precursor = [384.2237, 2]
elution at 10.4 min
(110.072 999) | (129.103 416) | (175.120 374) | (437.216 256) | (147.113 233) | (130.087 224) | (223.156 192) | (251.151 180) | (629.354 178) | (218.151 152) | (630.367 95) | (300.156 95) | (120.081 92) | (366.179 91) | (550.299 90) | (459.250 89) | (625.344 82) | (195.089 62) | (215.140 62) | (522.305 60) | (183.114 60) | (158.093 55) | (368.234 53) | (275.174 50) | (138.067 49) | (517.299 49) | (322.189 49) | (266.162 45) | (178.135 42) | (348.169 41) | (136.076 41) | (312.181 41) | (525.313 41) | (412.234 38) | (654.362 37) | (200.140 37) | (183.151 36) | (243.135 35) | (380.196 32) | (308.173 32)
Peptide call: HIDAIAK
Probability: 95%
Next best: nothing close
Mods: none
Mass error: -1.2 ppm
Explained intensity: 64%
Backbone bonds with an ion: 5 of 6
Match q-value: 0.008
Stretches of unproven order: H1-I2
Matched peaks:
ion	m/z
y1	147.113
y2	218.151
y5	517.299
b2	251.151
b3	366.179
b4	437.216
b5	550.299
y1-18	129.103
y1-17	130.087
y2-18	200.140
b3-18	348.169
a2	223.156
a5	522.305
int. IDA	300.156
imm(H)	110.072

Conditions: Digest: trypsin. The spectra were recorded with HCD fragmentation.